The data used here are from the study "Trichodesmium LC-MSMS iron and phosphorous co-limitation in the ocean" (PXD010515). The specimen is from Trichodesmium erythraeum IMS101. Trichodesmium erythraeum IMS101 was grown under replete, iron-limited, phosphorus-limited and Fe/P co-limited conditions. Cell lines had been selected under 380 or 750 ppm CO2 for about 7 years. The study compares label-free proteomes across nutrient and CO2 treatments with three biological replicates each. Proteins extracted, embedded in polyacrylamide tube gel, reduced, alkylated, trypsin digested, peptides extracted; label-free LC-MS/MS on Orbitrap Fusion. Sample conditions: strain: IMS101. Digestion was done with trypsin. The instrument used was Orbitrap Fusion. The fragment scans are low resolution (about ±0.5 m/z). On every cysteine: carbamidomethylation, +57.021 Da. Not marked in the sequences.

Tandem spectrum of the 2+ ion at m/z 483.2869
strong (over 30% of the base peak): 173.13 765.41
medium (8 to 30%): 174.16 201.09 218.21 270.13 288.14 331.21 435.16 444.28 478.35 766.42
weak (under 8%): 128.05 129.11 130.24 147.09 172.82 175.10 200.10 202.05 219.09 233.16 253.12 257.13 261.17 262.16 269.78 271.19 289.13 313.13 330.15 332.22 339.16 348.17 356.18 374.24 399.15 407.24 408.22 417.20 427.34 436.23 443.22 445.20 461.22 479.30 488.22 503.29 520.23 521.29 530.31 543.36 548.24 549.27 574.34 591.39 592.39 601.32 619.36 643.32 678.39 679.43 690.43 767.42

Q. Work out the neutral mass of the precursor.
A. 964.559 Da, from (m/z − 1.00728) × 2.

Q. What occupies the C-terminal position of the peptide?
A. It is lysine (K).

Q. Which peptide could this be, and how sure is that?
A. SISSLFLAK [0.99]

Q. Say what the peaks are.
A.
mz,ion
147.09,y1
218.21,y2
331.21,y3
478.35,y4
591.39,y5
678.39,y6
765.41,y7
201.09,b2
288.14,b3
488.22,b5
461.22,y4-NH3
270.13,b3-H2O
173.13,a2
479.30,y4 isotope
592.39,y5 isotope
679.43,y6 isotope
766.42,y7 isotope

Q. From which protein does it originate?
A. NUDIX hydrolase (Tery_1124, Q116T8), residues 181 to 189.

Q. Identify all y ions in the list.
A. y1, y2, y3, y4, y5, y6 and y7.